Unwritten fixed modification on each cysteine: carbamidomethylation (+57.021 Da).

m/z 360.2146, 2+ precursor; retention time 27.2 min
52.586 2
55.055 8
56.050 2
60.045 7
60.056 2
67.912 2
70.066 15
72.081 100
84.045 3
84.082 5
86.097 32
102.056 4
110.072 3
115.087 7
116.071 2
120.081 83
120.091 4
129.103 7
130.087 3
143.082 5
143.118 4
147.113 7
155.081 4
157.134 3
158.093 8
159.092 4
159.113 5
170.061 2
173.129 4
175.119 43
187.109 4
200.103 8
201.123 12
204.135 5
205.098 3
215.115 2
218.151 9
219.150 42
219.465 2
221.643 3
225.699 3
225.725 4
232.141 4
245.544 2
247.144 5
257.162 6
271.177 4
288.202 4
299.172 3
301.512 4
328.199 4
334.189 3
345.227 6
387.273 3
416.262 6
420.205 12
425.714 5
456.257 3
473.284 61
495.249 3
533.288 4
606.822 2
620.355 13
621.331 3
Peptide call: VFGAAVR
Posterior probability: 99%
Runners-up: none
Monoisotopic mass: 718.4126 Da; Precursor error: +2.8 ppm; Matched intensity: 64%; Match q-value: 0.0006; From protein: Orotidine 5'-phosphate decarboxylase (pyrF, A0ABY6I2M1); Order not shown by the fragments: A5-V6
Fragment assignments:
y(1) 175.119
y(3) 345.227
y(4) 416.262
y(5) 473.284
y(6) 620.355
b(2) 247.144
y(1)-NH3 158.093
y(2)-NH3 257.162
y(3)-NH3 328.199
y(5)-NH3 456.257
a(2) 219.150
int(AA-CO) 115.087
int(AA) 143.082
int(GAA) 200.103
int(FG) 205.098
int(GAAV) 299.172
imm. V 72.081
imm. F 120.081

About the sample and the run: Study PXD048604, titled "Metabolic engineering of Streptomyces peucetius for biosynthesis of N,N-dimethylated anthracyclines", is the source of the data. The sample is from Streptomyces peucetius subsp. caesius. Proteins were digested with trypsin. Instrument: Q Exactive HF, HCD.